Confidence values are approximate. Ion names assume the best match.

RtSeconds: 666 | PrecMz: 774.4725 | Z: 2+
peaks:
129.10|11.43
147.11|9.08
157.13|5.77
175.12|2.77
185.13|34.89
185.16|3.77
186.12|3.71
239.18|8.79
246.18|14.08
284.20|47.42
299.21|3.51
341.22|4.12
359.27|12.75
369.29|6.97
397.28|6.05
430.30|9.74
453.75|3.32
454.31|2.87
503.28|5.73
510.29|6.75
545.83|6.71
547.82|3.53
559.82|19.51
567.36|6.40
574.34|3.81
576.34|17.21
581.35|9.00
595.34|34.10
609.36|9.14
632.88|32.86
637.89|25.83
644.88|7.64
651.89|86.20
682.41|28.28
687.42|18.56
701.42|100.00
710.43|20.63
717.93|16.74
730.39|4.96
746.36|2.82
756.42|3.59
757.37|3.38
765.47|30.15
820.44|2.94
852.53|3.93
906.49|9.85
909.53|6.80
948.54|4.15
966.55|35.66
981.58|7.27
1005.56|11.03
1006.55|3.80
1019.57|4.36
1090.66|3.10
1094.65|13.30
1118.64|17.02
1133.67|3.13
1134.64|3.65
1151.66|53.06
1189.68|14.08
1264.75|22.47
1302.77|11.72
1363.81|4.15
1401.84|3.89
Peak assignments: 147.11 y1 | 246.18 y2 | 359.27 y3 | 430.30 y4 | 567.36 y5 | 909.53 y8 | 966.55 y9 | 1094.65 y10 | 547.82 y10^2 | 1151.66 y11 | 576.34 y11^2 | 1264.75 y12 | 632.88 y12^2 | 1363.81 y13 | 682.41 y13^2 | 717.93 y14^2 | 185.13 b2 | 284.20 b3 | 397.28 b4 | 852.53 b9 | 981.58 b10 | 1118.64 b11 | 559.82 b11^2 | 1189.68 b12 | 595.34 b12^2 | 1302.77 b13 | 651.89 b13^2 | 1401.84 b14 | 701.42 b14^2 | 129.10 y1-H2O | 948.54 y9-H2O | 1134.64 y11-NH3 | 157.13 a2 | 369.29 a4 | 765.47 p-H2O^2 | 186.12 internal GK | 299.21 internal IGK | 341.22 internal AVIG
ID: IAVIGKGGREHALVK
Estimated confidence: 99%
Chemical formula: C69H122N22O18 | Theoretical neutral mass: 1546.9307 Da | Intensity explained: 80% | Source protein: Phosphoribosylamine--glycine ligase (purD, B2UN65) | Protein positions: 3-17 | Neutral mass: 1546.930 Da

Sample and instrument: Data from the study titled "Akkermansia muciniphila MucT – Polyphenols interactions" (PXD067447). Organism of origin: Akkermansia muciniphila ATCC BAA-835. The sample: strain: MucT (ATCC BAA-835); material: cells; medium: basal medium; treatment: vehicle control; time: 21 h. Proteolysis: trypsin. Fragment spectra were generated by HCD and measured on Orbitrap Exploris 480.